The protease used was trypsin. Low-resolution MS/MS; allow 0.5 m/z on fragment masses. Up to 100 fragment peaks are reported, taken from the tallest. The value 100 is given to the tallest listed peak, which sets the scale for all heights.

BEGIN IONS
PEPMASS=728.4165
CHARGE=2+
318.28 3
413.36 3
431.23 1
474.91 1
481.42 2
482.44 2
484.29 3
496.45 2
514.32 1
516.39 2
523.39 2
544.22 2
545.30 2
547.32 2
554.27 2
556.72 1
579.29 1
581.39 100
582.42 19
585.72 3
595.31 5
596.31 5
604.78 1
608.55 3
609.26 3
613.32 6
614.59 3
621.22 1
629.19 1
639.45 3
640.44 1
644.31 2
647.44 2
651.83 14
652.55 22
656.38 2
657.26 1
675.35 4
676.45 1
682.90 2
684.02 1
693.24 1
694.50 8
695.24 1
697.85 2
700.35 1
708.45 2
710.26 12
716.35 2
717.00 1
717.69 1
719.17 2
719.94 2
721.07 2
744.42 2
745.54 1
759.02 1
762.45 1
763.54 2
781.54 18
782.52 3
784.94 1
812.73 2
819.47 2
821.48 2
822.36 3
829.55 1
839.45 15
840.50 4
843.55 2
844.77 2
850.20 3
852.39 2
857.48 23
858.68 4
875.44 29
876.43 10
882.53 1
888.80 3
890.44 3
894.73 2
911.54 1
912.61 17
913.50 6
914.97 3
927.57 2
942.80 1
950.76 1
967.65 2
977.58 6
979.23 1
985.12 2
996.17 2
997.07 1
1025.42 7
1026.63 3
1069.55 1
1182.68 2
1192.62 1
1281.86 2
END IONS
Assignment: TESILMSIPPLVR
Conf.: 0.50
Other possibilities: TESILMSLPPLVR, probability 0.50
The I/L forms fit the peaks equally well.
Measured neutral mass: 1454.818 Da
Identified fragments (best match): y5 at 581.39 | b8 at 875.44 | b8-H2O at 857.48 | y5 iso1 at 582.42 | y7 at 781.54 | y8 at 912.61 | b8 iso1 at 876.43 | y6 at 694.50 | y8 iso1 at 913.50 | b8-H2O iso1 at 858.68 | b6 at 675.35 | b4-H2O at 413.36 | b3 at 318.28 | y4 at 484.29 | y7 iso1 at 782.52 | b11 at 1182.68 | a5 at 516.39 | b7-H2O at 744.42